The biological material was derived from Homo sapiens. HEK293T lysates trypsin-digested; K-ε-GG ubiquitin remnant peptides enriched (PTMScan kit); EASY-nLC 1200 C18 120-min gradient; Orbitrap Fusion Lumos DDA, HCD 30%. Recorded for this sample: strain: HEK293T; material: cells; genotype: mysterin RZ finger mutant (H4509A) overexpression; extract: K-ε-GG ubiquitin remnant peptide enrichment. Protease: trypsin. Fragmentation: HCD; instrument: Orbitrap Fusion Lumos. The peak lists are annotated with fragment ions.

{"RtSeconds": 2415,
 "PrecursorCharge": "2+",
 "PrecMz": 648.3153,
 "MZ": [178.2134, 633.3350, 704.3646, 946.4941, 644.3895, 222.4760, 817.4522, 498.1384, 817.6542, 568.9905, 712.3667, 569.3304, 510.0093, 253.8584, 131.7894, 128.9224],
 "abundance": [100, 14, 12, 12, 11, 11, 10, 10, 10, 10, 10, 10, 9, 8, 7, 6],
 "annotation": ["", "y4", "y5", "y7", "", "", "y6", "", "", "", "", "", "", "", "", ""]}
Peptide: ADYEIASK(gg)ER (90%)
Modified residues: a diglycine remnant of ubiquitin on K8
Monoisotopic mass: 1294.6153 Da
Precursor error: +0.5 ppm
Share of listed intensity explained: 19%
Backbone bonds with an ion: 4 of 9
Organism: Homo sapiens
Measured neutral mass: 1294.616 Da